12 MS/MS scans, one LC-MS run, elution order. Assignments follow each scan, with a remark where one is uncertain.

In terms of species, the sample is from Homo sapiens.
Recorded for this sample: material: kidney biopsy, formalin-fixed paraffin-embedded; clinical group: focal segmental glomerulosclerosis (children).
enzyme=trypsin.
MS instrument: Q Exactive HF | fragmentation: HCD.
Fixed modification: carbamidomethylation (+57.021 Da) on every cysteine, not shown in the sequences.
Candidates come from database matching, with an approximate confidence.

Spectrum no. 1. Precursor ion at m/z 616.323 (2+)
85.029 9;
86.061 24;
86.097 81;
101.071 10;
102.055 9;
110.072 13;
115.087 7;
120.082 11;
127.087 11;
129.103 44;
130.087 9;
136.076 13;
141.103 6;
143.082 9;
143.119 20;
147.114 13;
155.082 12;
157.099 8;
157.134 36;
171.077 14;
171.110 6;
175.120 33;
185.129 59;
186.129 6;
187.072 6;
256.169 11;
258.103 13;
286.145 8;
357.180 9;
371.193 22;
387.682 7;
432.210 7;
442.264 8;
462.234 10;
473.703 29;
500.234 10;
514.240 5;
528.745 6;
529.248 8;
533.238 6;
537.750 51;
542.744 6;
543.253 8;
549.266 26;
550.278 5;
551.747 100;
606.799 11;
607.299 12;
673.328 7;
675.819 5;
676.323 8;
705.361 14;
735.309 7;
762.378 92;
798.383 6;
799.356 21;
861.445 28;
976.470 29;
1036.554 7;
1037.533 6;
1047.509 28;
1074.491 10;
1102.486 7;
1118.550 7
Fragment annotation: 86.097 -> immonium L/I, 102.055 -> immonium E, 115.087 -> int. AA-CO, 129.103 -> int. VG-CO, 143.082 -> int. AA, 157.099 -> int. VG, 157.134 -> a(2), 175.120 -> y(1), 185.129 -> b(2), 187.072 -> int. AD, 256.169 -> b(3), 357.180 -> int. AADV, 371.193 -> b(4), 462.234 -> y(4), 549.266 -> y(5), 705.361 -> y(6), 762.378 -> y(7), 861.445 -> y(8), 976.470 -> y(9), 1047.509 -> y(10), 1118.550 -> y(11)
Plausible peptides: {"LAADVGK[Formyl]SGTER": 0.90}
Explained intensity: 50%; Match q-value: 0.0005

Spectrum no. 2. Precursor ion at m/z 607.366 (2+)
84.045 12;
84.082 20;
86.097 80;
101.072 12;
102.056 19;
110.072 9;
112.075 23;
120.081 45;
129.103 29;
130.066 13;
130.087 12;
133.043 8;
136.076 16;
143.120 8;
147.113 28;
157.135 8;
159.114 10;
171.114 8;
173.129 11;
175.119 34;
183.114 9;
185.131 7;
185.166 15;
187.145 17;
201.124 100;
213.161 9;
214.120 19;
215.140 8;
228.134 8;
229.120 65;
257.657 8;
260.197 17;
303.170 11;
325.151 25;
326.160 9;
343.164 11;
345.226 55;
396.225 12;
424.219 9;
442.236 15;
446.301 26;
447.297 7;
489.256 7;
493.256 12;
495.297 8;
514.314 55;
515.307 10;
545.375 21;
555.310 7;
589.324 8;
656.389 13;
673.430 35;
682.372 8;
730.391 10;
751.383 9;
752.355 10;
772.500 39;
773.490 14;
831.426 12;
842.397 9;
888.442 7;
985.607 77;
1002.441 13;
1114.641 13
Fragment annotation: 84.045 -> immonium E-H2O, 84.082 -> immonium K-NH3, 86.097 -> immonium L/I, 101.072 -> immonium Q, 102.056 -> immonium E, 129.103 -> y(1)-H2O, 130.087 -> y(1)-NH3, 147.113 -> y(1), 185.166 -> int. VL-CO, 201.124 -> a(2), 213.161 -> int. VL, 214.120 -> int. GK[Formyl], 228.134 -> int. VQ, 229.120 -> b(2), 260.197 -> y(2), 325.151 -> int. EGK[Formyl]-H2O, 343.164 -> int. EGK[Formyl], 424.219 -> b(4)-H2O, 442.236 -> b(4), 446.301 -> y(4), 545.375 -> y(5), 656.389 -> y(6)-NH3, 673.430 -> y(6), 772.500 -> y(7), 985.607 -> y(9), 1114.641 -> y(10)
Plausible peptides: {"VEGK[Formyl]VQVSVLK": 0.90}
Explained intensity: 58%; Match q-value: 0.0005

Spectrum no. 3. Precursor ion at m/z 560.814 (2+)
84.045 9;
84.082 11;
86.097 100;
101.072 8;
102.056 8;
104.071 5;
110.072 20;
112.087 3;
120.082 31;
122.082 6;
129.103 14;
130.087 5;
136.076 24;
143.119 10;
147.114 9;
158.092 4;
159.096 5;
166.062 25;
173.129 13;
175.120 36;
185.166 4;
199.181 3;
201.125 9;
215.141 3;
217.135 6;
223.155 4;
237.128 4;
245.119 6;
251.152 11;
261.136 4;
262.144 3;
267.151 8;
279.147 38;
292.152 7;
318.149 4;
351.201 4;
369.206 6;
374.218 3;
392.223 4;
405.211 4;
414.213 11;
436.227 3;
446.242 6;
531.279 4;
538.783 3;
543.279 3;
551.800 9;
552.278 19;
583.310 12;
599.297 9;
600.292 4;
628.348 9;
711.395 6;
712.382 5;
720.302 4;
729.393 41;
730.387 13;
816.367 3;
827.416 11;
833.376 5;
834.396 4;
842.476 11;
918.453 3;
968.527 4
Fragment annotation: 84.045 -> immonium E-H2O, 86.097 -> immonium L/I, 101.072 -> immonium Q, 102.056 -> immonium E, 110.072 -> immonium H, 112.087 -> immonium R-NH3, 158.092 -> y(1)-NH3, 166.062 -> b(1), 175.120 -> y(1), 251.152 -> a(2), 261.136 -> b(2)-H2O, 279.147 -> b(2), 374.218 -> b(3)-H2O, 729.393 -> y(6), 842.476 -> y(7)
Plausible peptides: {"[Formyl]-HLLPVETQR": 0.80, "another sequence or form": 0.20}

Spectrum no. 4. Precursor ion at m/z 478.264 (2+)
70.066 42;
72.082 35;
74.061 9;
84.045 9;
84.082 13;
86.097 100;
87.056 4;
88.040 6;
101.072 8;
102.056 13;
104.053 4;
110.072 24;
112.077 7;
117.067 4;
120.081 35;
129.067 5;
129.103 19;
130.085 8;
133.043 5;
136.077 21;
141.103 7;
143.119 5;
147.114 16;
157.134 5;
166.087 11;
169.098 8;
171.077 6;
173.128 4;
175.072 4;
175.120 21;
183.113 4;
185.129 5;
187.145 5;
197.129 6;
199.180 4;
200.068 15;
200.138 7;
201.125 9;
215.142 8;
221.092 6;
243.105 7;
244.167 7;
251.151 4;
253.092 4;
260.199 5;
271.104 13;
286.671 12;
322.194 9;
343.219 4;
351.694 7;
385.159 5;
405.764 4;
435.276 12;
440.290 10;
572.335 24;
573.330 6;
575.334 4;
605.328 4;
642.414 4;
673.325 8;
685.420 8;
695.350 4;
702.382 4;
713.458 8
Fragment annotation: 86.097 -> immonium L/I, 87.056 -> immonium N, 110.072 -> immonium H, 120.081 -> immonium F, 175.120 -> y(1), 200.068 -> b(2), 253.092 -> b(3)-H2O, 271.104 -> b(3), 286.671 -> y(4)++, 322.194 -> y(2), 435.276 -> y(3), 572.335 -> y(4), 685.420 -> y(5)
Plausible peptides: {"[Formyl]-NGAIHIFR": 0.80, "another sequence or form": 0.20}

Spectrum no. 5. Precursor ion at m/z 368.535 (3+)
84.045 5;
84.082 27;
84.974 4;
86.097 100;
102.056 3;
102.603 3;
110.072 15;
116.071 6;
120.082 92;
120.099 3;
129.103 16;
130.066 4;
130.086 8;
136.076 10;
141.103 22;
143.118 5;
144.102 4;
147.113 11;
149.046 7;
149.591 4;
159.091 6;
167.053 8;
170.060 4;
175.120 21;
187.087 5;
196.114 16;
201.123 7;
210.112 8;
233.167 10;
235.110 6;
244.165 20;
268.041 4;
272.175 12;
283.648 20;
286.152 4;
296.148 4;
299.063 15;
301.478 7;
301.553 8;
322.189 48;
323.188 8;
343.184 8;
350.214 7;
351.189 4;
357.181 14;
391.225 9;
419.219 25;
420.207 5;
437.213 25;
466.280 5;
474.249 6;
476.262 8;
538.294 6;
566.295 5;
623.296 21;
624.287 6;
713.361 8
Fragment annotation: 84.082 -> immonium K-NH3, 110.072 -> immonium H, 120.082 -> immonium F, 129.103 -> y(1)-H2O, 130.086 -> y(1)-NH3, 147.113 -> y(1), 210.112 -> b(3)++, 244.165 -> y(2), 283.648 -> b(4)++, 343.184 -> y(5)++, 357.181 -> b(5)++, 391.225 -> a(3), 419.219 -> b(3), 538.294 -> y(4), 713.361 -> b(5)
Plausible peptides: {"[Formyl]-RPHFFFPK": 0.55, "another sequence or form": 0.45}

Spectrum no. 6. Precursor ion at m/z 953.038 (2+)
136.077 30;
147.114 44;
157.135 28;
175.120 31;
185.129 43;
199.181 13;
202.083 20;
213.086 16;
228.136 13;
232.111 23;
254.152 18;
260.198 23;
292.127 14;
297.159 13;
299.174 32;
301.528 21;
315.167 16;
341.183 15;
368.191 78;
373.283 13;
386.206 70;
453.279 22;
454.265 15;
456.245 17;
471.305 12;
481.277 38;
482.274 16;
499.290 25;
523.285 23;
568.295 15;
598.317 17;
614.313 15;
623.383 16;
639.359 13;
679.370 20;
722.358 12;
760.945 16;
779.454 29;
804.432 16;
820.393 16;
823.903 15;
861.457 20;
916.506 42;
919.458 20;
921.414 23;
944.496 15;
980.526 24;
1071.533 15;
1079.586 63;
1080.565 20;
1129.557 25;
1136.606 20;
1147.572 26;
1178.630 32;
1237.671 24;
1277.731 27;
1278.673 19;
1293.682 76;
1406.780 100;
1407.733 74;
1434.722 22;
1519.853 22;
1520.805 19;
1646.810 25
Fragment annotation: 136.077 -> immonium Y, 147.114 -> y(1), 157.135 -> a(2), 185.129 -> b(2), 202.083 -> int. NS, 228.136 -> int. LN, 260.198 -> y(2), 297.159 -> int. LNS-H2O, 299.174 -> b(3), 315.167 -> int. LNS, 368.191 -> b(4)-H2O, 373.283 -> y(3), 386.206 -> b(4), 481.277 -> b(5)-H2O, 499.290 -> b(5), 623.383 -> y(5), 779.454 -> y(6), 1079.586 -> y(8), 1293.682 -> y(10), 1406.780 -> y(11), 1519.853 -> y(12)
Plausible peptides: {"ALNSIIDVYHK[Formyl]YSLIK": 0.85, "another sequence or form": 0.15}
Explained intensity: 47%; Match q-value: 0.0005

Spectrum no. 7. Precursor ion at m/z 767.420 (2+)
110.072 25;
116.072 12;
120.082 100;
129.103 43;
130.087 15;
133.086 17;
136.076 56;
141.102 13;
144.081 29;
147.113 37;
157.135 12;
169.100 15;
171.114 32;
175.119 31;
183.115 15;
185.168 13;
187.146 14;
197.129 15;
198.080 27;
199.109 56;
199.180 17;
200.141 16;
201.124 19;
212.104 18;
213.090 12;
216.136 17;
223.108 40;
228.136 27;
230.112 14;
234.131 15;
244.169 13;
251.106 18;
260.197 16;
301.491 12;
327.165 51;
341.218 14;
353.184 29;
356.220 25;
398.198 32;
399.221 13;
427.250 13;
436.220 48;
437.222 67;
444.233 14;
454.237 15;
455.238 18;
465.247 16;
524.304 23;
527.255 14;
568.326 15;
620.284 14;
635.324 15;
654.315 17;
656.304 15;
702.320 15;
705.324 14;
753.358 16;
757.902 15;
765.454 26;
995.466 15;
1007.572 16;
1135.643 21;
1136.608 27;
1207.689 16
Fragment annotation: 129.103 -> y(1)-H2O, 130.087 -> y(1)-NH3, 136.076 -> immonium Y, 147.113 -> y(1), 171.114 -> a(2), 199.109 -> b(2), 260.197 -> y(2), 327.165 -> b(3), 356.220 -> int. EIL, 398.198 -> b(4), 524.304 -> y(4), 527.255 -> b(5), 765.454 -> y(6), 1007.572 -> y(8), 1136.608 -> y(9)
Plausible peptides: {"[Formyl]-GIQAEEILQTYLK": 0.90}
Explained intensity: 32%; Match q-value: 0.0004

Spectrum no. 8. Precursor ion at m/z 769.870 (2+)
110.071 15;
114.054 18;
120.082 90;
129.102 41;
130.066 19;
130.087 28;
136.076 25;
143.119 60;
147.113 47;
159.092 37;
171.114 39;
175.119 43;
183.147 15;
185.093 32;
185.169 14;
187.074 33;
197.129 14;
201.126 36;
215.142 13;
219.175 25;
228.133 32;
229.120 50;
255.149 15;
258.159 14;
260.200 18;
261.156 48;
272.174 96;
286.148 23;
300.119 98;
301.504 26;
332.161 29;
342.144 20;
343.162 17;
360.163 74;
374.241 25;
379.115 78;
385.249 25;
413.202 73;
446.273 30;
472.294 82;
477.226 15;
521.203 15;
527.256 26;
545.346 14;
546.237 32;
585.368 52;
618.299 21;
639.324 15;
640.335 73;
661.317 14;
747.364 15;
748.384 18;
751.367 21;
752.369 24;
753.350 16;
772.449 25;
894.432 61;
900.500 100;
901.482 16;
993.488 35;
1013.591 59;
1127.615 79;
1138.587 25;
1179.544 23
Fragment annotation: 120.082 -> immonium F, 129.102 -> y(1)-H2O, 130.087 -> y(1)-NH3, 147.113 -> y(1), 159.092 -> immonium W, 201.126 -> a(2), 228.133 -> int. IGG, 229.120 -> b(2), 261.156 -> y(3), 332.161 -> a(3), 342.144 -> b(3)-H2O, 343.162 -> int. DIGG, 360.163 -> b(3), 374.241 -> y(4), 546.237 -> b(4), 618.299 -> y(6), 747.364 -> y(7), 894.432 -> y(8), 993.488 -> y(9)
Plausible peptides: {"[Formyl]-VTMWVFEEDIGGK": 0.85, "another sequence or form": 0.15}
Explained intensity: 32%; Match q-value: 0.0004

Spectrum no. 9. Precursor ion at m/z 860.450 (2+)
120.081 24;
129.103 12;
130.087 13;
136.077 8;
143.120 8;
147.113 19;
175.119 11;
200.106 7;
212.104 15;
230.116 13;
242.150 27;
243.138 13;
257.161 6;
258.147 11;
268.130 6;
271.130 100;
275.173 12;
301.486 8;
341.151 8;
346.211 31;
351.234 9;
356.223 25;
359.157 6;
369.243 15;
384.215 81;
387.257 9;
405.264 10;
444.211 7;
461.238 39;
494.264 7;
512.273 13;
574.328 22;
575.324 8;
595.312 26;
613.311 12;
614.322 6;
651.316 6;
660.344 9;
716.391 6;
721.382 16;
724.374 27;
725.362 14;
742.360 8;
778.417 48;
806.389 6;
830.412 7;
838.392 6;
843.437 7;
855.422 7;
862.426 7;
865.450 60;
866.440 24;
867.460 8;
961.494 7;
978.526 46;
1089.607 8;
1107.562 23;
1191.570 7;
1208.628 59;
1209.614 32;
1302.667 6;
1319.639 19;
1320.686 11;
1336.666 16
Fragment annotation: 120.081 -> immonium F, 129.103 -> y(1)-H2O, 130.087 -> y(1)-NH3, 147.113 -> y(1), 200.106 -> int. AQ, 212.104 -> int. QT-H2O, 230.116 -> int. QT, 242.150 -> int. LQ, 243.138 -> a(2), 257.161 -> y(2)-H2O, 258.147 -> y(2)-NH3, 271.130 -> b(2), 275.173 -> y(2), 346.211 -> y(3), 356.223 -> a(3), 359.157 -> int. QTE, 384.215 -> b(3), 444.211 -> y(4)-NH3, 461.238 -> y(4), 494.264 -> b(4)-H2O, 512.273 -> b(4), 574.328 -> y(5), 595.312 -> b(5)-H2O, 613.311 -> b(5), 716.391 -> y(13)-H2O++, 721.382 -> y(6), 742.360 -> b(6), 778.417 -> y(7), 865.450 -> y(8), 961.494 -> y(9)-NH3, 978.526 -> y(9), 1107.562 -> y(10), 1191.570 -> y(11)-NH3, 1208.628 -> y(11), 1319.639 -> y(12)-NH3, 1336.666 -> y(12)
Plausible peptides: {"[Formyl]-ELLQTELSGFLDAQK": 0.90}
Explained intensity: 75%; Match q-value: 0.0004

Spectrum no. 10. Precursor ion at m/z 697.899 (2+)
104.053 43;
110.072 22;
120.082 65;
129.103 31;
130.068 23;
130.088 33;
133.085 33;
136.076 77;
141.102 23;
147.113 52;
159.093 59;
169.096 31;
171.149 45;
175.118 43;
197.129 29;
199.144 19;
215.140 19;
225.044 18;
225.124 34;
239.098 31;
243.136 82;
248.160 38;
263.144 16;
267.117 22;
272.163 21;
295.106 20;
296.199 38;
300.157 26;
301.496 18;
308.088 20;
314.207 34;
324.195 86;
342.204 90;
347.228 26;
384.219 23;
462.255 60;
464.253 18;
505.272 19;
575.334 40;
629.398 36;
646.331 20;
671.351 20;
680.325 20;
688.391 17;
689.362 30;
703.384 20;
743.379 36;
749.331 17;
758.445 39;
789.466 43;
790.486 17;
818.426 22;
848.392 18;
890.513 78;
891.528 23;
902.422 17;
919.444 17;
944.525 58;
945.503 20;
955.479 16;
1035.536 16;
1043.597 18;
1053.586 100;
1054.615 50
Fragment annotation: 129.103 -> y(1)-H2O, 130.088 -> y(1)-NH3, 136.076 -> immonium Y, 147.113 -> y(1), 215.140 -> a(2), 225.124 -> b(2)-H2O, 243.136 -> b(2), 248.160 -> y(2), 314.207 -> a(3), 324.195 -> b(3)-H2O, 342.204 -> b(3), 347.228 -> y(3), 462.255 -> y(4), 505.272 -> b(4), 575.334 -> y(5), 689.362 -> b(6)-H2O, 789.466 -> y(7), 890.513 -> y(8), 1053.586 -> y(9)
Plausible peptides: {"[Formyl]-LTVYTTLIDVTK": 0.85, "another sequence or form": 0.15}
Explained intensity: 44%; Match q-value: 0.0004

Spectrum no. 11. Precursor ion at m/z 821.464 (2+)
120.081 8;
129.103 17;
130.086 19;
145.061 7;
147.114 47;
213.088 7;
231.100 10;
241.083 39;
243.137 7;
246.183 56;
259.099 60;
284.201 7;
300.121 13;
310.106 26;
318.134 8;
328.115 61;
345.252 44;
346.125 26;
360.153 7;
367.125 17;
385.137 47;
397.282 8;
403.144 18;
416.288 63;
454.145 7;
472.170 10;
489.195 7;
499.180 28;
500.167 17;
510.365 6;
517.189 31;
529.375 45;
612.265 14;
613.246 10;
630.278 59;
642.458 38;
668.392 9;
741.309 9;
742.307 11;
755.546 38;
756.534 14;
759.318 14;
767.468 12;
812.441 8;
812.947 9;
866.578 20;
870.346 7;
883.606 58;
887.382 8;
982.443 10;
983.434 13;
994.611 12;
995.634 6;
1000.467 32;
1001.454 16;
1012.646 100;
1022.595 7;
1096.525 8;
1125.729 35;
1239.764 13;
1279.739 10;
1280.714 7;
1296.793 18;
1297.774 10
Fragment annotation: 129.103 -> y(1)-H2O, 130.086 -> y(1)-NH3, 145.061 -> int. SG, 147.114 -> y(1), 231.100 -> a(2), 241.083 -> b(2)-H2O, 243.137 -> int. LE, 246.183 -> y(2), 259.099 -> b(2), 284.201 -> int. LAV, 318.134 -> a(3), 328.115 -> b(3)-H2O, 345.252 -> y(3), 346.125 -> b(3), 360.153 -> int. TSGN, 385.137 -> b(4)-H2O, 397.282 -> int. LLAV, 403.144 -> b(4), 416.288 -> y(4), 489.195 -> a(5), 499.180 -> b(5)-H2O, 500.167 -> b(5)-NH3, 517.189 -> b(5), 529.375 -> y(5), 612.265 -> b(6)-H2O, 613.246 -> b(6)-NH3, 630.278 -> b(6), 642.458 -> y(6), 741.309 -> b(7)-H2O, 755.546 -> y(7), 759.318 -> b(7), 812.947 -> p-NH3++, 866.578 -> y(8)-NH3, 870.346 -> b(8)-NH3, 883.606 -> y(8), 887.382 -> b(8), 982.443 -> b(9)-H2O, 983.434 -> b(9)-NH3, 995.634 -> y(9)-NH3, 1000.467 -> b(9), 1012.646 -> y(9), 1096.525 -> b(10)-NH3, 1125.729 -> y(10), 1239.764 -> y(11), 1296.793 -> y(12)
Plausible peptides: {"[Formyl]-ETSGNLEQLLLAVVK": 0.55, "ET[Formyl]SGNLEQLLLAVVK": 0.20, "another sequence or form": 0.25}

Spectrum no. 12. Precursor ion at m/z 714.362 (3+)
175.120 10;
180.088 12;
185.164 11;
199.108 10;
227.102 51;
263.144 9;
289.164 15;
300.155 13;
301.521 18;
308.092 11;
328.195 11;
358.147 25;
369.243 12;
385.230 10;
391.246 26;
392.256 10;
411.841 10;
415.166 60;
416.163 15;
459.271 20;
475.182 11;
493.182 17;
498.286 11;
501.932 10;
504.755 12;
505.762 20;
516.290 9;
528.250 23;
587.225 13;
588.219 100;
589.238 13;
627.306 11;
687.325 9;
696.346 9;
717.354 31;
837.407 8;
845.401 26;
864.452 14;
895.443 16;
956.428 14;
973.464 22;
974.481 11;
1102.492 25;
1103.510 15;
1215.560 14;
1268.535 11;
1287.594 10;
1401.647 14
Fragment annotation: 175.120 -> y(1), 199.108 -> a(2), 227.102 -> b(2), 289.164 -> y(2), 300.155 -> int. LDA, 358.147 -> b(3), 415.166 -> b(4), 459.271 -> y(4), 528.250 -> b(5), 627.306 -> b(6), 717.354 -> y(6), 837.407 -> b(8)-H2O, 845.401 -> y(7), 956.428 -> y(8)-NH3, 973.464 -> y(8), 1102.492 -> y(9), 1401.647 -> y(12)
Plausible peptides: {"[Formyl]-TPMGIVLDALEQQEEGINR": 0.90}
Explained intensity: 44%; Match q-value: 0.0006